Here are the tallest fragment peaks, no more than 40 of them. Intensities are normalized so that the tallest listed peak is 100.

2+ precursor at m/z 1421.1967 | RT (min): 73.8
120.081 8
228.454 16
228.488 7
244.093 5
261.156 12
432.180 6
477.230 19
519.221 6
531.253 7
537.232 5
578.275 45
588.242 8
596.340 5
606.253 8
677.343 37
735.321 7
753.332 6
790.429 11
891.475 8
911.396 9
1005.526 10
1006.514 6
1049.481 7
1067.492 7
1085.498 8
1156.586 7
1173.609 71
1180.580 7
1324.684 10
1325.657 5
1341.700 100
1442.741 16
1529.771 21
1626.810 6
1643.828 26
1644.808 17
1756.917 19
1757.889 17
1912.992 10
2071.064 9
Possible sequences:
1. SSSAGFSFGTGVINSTPAPANTIVTSENK, 99%
Modified residues: none
Molecular formula: C122H193N33O45
Calculated monoisotopic mass: 2840.3828 Da
Explained intensity: 84%
Cleavages seen: 16 of 28
Taxon: Homo sapiens
Precursor neutral mass: 2840.379 Da
Order not fixed by the main ion series: S1-F6, S7-F8, G9-T10, G11-V12, P17-A18, P19-A20, S26-E27, N28-K29
Fragment assignments: 1341.700 -> y13 | 1173.609 -> y11 | 578.275 -> y5 | 677.343 -> y6 | 1643.828 -> y16 | 1529.771 -> y15 | 477.230 -> y4 | 1756.917 -> y17 | 1442.741 -> y14 | 261.156 -> y2 | 790.429 -> y7 | 1324.684 -> y13-NH3 | 1005.526 -> y9 | 1912.992 -> y19 | 911.396 -> b10-H2O | 2071.064 -> y21 | 891.475 -> y8 | 1085.498 -> b12 | 120.081 -> immonium F | 606.253 -> b7-H2O | 1067.492 -> b12-H2O | 1180.580 -> b13-H2O | 1156.586 -> y11-NH3 | 753.332 -> b8-H2O | 519.221 -> b6-H2O | 1626.810 -> y16-NH3 | 244.093 -> b3-H2O | 596.340 -> int(PANTIV) | 537.232 -> b6 | 1325.657 -> y27-NH3^2

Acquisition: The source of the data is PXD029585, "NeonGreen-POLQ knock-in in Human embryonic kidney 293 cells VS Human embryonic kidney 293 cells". The material is from Homo sapiens. Experimental condition: strain: HEK-293T; material: nuclear extract; extract: mNeonGreen-Trap immunoprecipitation. Proteins were cut into peptides with trypsin. Fragmentation was carried out by HCD, with Orbitrap Exploris 480 as the instrument.